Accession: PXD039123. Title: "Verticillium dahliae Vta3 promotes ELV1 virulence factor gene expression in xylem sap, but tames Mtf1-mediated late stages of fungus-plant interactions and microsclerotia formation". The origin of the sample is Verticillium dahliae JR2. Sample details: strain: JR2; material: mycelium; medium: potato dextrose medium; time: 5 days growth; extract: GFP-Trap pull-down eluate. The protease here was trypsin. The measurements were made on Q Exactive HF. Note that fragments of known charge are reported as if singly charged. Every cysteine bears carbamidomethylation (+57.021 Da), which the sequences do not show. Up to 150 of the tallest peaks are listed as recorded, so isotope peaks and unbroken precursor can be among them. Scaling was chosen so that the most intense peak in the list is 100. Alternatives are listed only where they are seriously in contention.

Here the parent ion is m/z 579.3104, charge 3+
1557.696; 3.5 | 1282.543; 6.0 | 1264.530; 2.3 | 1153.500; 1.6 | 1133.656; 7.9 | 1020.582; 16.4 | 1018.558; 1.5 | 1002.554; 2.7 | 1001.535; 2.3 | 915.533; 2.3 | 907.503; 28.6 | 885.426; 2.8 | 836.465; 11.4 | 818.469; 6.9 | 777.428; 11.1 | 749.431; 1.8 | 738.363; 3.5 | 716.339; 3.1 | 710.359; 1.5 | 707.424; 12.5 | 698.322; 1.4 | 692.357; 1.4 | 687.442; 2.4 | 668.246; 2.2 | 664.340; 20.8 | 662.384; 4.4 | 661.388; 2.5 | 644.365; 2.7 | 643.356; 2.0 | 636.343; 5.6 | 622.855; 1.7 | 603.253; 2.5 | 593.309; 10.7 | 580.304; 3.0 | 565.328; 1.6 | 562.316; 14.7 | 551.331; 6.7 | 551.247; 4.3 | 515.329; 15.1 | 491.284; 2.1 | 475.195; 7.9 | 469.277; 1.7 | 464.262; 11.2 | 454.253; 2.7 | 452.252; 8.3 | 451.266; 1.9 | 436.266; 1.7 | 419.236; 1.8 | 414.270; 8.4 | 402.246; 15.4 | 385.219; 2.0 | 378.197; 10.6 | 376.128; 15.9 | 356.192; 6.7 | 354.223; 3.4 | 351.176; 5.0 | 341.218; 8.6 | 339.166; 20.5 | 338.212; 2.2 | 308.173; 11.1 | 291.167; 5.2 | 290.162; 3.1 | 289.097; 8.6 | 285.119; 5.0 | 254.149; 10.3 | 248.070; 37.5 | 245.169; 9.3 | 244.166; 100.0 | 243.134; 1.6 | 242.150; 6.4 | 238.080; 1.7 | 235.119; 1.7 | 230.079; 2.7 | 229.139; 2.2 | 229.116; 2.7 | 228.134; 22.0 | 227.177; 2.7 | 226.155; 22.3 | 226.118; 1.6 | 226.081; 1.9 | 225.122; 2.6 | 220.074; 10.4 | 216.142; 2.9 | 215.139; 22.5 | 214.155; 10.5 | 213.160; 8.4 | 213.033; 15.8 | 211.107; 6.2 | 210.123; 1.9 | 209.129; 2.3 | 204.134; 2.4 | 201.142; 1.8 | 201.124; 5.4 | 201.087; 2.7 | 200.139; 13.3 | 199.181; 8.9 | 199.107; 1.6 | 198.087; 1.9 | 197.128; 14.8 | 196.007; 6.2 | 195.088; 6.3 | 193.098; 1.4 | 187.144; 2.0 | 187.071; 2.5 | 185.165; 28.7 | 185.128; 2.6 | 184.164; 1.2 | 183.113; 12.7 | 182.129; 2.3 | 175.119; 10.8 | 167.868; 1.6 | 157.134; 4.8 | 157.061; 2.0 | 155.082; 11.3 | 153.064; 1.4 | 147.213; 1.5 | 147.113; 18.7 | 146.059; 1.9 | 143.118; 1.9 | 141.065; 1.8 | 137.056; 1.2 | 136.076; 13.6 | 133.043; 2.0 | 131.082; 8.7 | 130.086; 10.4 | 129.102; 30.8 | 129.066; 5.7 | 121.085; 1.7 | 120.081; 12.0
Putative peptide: SCQVQLLAEGVHGIPK (prob. 0.99)
Calculated mass: 1734.9087 Da
Precursor error: +0.4 ppm
Intensity explained: 41%
Backbone bonds with an ion: 12 of 15
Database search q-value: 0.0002
Order not fixed by the main ion series: S1-C2, G10-V11, G13-I14
Ion assignments:
- 129.102: y(1)-H2O
- 130.086: y(1)-NH3
- 133.043: C(cam) immonium
- 147.113: y(1)
- 220.074: a(2)
- 226.155: y(2)-H2O
- 244.166: y(2)
- 245.169: y(2) isotope
- 248.070: b(2)
- 308.173: HGI internal
- 341.218: VQL internal
- 351.176: GVHG internal
- 356.192: QVQ internal
- 376.128: b(3)
- 414.270: y(4)
- 454.253: y(9)++
- 469.277: QVQL internal
- 475.195: b(4)
- 551.331: y(5)
- 603.253: b(5)
- 622.855: y(12)-NH3++
- 698.322: b(6)-H2O
- 707.424: y(7)
- 716.339: b(6)
- 738.363: b(14)-NH3++
- 836.465: y(8)
- 907.503: y(9)
- 1020.582: y(10)
- 1133.656: y(11)